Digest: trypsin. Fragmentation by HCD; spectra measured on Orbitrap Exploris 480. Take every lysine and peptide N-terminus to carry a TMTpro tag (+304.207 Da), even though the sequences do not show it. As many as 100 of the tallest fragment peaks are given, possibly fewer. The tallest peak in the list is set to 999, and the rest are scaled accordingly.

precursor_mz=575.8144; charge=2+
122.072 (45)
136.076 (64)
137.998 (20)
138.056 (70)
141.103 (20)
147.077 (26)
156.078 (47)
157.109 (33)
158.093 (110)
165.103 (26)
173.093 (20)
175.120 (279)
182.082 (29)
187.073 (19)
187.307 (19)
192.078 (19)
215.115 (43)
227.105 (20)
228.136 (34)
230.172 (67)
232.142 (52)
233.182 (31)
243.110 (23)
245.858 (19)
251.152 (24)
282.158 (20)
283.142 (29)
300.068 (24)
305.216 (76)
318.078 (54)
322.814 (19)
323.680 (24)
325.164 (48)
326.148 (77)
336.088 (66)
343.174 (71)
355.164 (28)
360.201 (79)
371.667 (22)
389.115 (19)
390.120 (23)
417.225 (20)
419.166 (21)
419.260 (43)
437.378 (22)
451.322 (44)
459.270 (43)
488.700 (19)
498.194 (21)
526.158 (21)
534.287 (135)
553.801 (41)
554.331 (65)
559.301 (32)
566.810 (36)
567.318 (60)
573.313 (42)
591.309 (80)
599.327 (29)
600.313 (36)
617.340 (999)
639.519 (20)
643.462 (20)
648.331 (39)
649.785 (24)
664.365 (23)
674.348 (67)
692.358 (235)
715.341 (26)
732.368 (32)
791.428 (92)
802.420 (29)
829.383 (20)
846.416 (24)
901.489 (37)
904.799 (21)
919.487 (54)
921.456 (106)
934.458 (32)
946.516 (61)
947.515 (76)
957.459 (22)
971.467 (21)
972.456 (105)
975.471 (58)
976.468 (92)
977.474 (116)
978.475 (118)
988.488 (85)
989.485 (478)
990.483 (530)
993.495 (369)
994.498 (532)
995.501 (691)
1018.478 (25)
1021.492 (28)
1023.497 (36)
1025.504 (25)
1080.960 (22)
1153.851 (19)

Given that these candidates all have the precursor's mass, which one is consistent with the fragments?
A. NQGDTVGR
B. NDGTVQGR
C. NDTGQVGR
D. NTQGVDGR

Option B.

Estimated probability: 0.99
Assignments: 617.340 [y6]; 175.120 [y1]; 692.358 [b4]; 534.287 [b2]; 158.093 [y1-NH3]; 791.428 [b5]; 591.309 [b3]; 360.201 [y3]; 305.216 [whole tag]; 343.174 [y3-NH3]; 674.348 [b4-H2O]; 919.487 [b6]; 232.142 [y2]; 215.115 [y2-NH3]; 459.270 [y4]; 419.260 [b1]; 600.313 [y6-NH3]; 566.810 [precursor-H2O²⁺]; 157.109 [y1-H2O]; 732.368 [y7]; 599.327 [y6-H2O]; 715.341 [y7-NH3]; 664.365 [a4]